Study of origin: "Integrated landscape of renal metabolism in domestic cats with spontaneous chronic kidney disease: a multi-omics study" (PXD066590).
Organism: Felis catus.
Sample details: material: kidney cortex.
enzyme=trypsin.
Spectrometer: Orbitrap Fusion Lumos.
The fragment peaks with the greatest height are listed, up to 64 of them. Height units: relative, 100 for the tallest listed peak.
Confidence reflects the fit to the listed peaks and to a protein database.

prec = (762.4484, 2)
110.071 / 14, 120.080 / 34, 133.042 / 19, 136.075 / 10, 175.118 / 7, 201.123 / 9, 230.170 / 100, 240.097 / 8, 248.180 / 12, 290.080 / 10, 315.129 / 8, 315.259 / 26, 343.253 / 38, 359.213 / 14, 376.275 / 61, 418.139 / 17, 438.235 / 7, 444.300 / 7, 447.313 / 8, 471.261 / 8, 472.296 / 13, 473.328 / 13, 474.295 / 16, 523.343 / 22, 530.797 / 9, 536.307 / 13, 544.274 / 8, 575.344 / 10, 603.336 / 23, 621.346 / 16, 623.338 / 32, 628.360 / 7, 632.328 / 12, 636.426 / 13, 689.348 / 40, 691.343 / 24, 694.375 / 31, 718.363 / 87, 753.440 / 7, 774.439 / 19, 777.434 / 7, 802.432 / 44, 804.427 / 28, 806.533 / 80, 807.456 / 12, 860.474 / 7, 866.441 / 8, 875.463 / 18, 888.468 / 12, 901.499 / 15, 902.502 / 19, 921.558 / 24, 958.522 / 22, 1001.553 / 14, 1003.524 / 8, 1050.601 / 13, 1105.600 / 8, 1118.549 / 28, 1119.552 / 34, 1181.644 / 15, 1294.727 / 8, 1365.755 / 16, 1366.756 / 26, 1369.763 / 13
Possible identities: {"[+229.1629]-IMEN[+0.9840]GLLFK[+229.1629]": "near certain"}
Elemental formula: C65[13C]8H120N12[15N]2O18S; Calculated mass: 1522.8835 Da; Precursor mass error: -0.8 ppm; From protein: Glycerol-3-phosphate dehydrogenase [NAD(+)] (GPD1L, A0ABI7WYZ4); Organism: Felis catus; Neutral mass: 1522.882 Da
Peak labels:
immonium F: 120.080
whole tag: 230.170
a1+: 315.259
b1+: 343.253
y1+: 376.275
b2+: 474.295
y2+: 523.343
a3+: 575.344
b3+: 603.336
y3+: 636.426
b4+: 718.363
p-H2O++: 753.440
y5+: 806.533
a6+: 860.474
b6+: 888.468
y6+: 921.558
b7+: 1001.553
y7+: 1050.601
y8+: 1181.644